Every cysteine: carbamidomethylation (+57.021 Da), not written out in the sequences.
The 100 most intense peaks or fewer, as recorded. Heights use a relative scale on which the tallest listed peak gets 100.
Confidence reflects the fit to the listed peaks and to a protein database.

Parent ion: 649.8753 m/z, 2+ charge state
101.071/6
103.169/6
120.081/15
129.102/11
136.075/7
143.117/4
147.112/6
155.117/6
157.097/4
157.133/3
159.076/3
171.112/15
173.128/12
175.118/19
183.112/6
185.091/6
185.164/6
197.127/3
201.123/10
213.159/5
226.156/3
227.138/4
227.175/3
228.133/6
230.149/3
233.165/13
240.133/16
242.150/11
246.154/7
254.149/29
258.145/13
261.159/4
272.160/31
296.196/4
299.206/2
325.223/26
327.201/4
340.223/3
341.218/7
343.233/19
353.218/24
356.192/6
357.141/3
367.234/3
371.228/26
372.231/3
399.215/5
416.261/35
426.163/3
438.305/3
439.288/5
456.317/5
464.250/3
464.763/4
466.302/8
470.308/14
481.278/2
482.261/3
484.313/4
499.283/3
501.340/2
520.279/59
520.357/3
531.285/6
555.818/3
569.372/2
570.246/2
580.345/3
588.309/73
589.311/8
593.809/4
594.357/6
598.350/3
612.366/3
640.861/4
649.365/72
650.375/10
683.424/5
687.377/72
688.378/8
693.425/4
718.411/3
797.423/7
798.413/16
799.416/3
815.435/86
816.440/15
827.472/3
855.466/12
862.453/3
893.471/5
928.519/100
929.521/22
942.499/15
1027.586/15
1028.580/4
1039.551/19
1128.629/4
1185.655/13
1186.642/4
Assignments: 175.118 = y1, 246.154 = y2, 416.261 = y4, 531.285 = y5, 588.309 = y6, 687.377 = y7, 815.435 = y8, 928.519 = y9, 464.763 = y9(2+), 1027.586 = y10, 1128.629 = y11, 1185.655 = y12, 171.112 = b2, 272.160 = b3, 371.228 = b4, 484.313 = b5, 612.366 = b6, 797.423 = y8-18, 798.413 = y8-17, 399.215 = y8-18(2+), 555.818 = y11-18(2+), 254.149 = b3-18, 353.218 = b4-18, 466.302 = b5-18, 594.357 = b6-18, 693.425 = b7-18, 143.117 = a2, 343.233 = a4, 456.317 = a5, 129.102 = int. VG-28, 157.097 = int. VG, 159.076 = int. GT, 173.128 = int. TV-28, 183.112 = int. TV-18, 185.164 = int. VL-28, 201.123 = int. TV, 213.159 = int. VL, 228.133 = int. QV, 240.133 = int. GTV-18, 242.150 = int. LQ, 258.145 = int. GTV, 341.218 = int. VLQ, 101.071 = immonium Q, 372.231 = b4+i, 589.311 = y6+i, 688.378 = y7+i, 799.416 = y8-17+i, 816.440 = y8+i, 929.521 = y9+i
Possible peptides:
1. IGTVLQVGDGIAR (99%)
Mods: none; Mass error: +0.5 ppm; Explained intensity: 67%; Bond coverage: 11 of 12; Peptide ends: one end was not made by the enzyme; Residues whose order the peaks leave open: G10-I11

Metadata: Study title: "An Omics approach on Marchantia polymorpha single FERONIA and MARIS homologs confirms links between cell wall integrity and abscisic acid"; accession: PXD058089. Organism(s): Marchantia polymorpha. Sample details: run type: fraction series; material: thallus with rhizoids; pooled conditions: Tak-1, Tak-2, Mpfer-1, Mpmri-1; extract: strong cation exchange fractionation; fraction: SCX fraction 7. The protease used was trypsin. The spectra come from Q Exactive Plus, and fragmentation was by HCD.